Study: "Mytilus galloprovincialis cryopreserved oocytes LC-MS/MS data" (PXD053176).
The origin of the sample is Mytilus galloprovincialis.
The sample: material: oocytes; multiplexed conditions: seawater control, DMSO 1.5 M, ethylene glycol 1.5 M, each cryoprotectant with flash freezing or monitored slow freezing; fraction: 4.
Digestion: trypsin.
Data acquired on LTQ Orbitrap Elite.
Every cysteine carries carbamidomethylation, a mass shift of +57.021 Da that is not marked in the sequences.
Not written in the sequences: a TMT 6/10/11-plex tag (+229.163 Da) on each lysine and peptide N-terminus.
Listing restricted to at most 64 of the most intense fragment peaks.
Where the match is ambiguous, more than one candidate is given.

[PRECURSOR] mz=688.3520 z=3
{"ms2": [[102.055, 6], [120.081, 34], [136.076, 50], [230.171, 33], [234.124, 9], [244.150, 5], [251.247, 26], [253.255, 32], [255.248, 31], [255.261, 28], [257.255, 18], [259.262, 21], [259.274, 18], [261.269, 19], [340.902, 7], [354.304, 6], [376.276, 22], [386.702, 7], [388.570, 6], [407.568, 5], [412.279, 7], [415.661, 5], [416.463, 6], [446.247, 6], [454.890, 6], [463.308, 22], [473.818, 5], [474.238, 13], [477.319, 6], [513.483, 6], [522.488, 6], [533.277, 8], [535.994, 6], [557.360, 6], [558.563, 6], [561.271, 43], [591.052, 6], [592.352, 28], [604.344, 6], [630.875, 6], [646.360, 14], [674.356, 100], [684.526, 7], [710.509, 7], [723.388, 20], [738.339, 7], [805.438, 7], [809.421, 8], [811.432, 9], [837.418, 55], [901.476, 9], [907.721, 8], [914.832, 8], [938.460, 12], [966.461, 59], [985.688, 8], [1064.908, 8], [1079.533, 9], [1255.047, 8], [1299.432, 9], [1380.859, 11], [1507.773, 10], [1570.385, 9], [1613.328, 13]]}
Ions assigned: y1+ = 376.276; y2+ = 463.308; y3+ = 592.352; y4+ = 723.388; b2+ = 474.238; b3+ = 561.271; b4+ = 674.356; b5+ = 837.418; b6+ = 966.461; b7+ = 1079.533; a2+ = 446.247; a3+ = 533.277; a4+ = 646.360; a5+ = 809.421; a6+ = 938.460; Imm-E = 102.055; Imm-F = 120.081; Imm-Y = 136.076; cleaved tag = 230.171
Best match: DESLYEINFMESK (prob. 99%)
Molecular formula: C86[13C]8H145N17[15N]2O30S; Theoretical neutral mass: 2062.0335 Da; Bond coverage: 10 of 12; Taxon: Mytilus galloprovincialis; Measured neutral mass: 2062.034 Da; Order taken from the database: D1-E2, N8-F9